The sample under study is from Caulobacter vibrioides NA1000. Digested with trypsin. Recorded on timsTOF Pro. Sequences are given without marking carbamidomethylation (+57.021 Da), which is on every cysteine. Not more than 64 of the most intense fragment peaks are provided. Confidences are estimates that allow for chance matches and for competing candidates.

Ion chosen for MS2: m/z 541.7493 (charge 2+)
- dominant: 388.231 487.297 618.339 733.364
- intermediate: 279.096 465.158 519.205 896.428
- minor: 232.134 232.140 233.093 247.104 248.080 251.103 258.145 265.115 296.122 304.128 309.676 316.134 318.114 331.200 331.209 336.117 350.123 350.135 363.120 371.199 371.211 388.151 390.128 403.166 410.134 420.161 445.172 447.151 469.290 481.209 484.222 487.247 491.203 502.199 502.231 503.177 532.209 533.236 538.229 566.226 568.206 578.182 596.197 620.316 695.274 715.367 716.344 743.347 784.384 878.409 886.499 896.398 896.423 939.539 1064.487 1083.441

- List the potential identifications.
  GEYDMVGVGR - very strong, 99%

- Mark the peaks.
  y_2 at 232.140 | internal YD-CO at 251.103 | internal YD at 279.096 | y_6++ at 309.676 | y_3 at 331.209 | b_3 at 350.135 | y_4-NH3 at 371.199 | y_4 at 388.231 | internal DMVG at 403.166 | b_4-H2O at 447.151 | b_4 at 465.158 | y_5 at 487.297 | precursor-NH3++ at 533.236 | a_5 at 568.206 | b_5-H2O at 578.182 | b_5 at 596.197 | y_6 at 618.339 | b_6 at 695.274 | y_7-NH3 at 716.344 | y_7 at 733.364 | y_8-H2O at 878.409 | y_8 at 896.428

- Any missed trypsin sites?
  Missed cleavages: none.

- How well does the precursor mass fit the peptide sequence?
  Theoretical m/z 541.7504; mass error -2.0 ppm.